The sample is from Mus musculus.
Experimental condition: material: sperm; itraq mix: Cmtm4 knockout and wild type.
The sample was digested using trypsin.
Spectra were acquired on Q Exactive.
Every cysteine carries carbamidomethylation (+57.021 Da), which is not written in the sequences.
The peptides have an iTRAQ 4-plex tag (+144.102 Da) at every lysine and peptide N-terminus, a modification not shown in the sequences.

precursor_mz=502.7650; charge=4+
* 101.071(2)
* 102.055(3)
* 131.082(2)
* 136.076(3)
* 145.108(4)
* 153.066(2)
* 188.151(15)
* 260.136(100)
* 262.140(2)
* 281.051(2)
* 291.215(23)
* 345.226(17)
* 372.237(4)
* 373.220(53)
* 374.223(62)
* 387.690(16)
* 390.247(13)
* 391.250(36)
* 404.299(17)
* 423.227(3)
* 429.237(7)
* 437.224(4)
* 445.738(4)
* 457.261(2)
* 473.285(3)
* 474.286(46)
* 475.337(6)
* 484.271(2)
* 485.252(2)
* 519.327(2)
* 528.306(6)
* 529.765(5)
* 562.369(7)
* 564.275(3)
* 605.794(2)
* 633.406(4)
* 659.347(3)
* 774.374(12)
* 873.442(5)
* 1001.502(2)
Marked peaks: y1 +K = 291.215, y2 +I = 404.299, y3 +A = 475.337, y4 +S = 562.369, y5 +A = 633.406, b2 +FH = 429.237, b3 +V = 528.306, b4 +M = 659.347, b5 +D = 774.374, b5 2+ = 387.690, b6 +V = 873.442, b6 2+ = 437.224, b7 +Q = 1001.502, b8 2+ +G = 529.765, b9-H2O 2+ = 564.275, imm(Q) = 101.071, imm(E) = 102.055, intact tag = 145.108
What it could be: {"FHVMDVQGSTEASAIK": 0.99}
Mods: only the fixed ones; Chemical formula: C82[13C]6H142N22[15N]2O27S; Bond coverage: 12 of 15; Source protein: Protein disulfide-isomerase A4 (Pdia4, P08003); Residues: 364-379; Species: Mus musculus; Residues the ladder does not order: F1-H2, S9-E11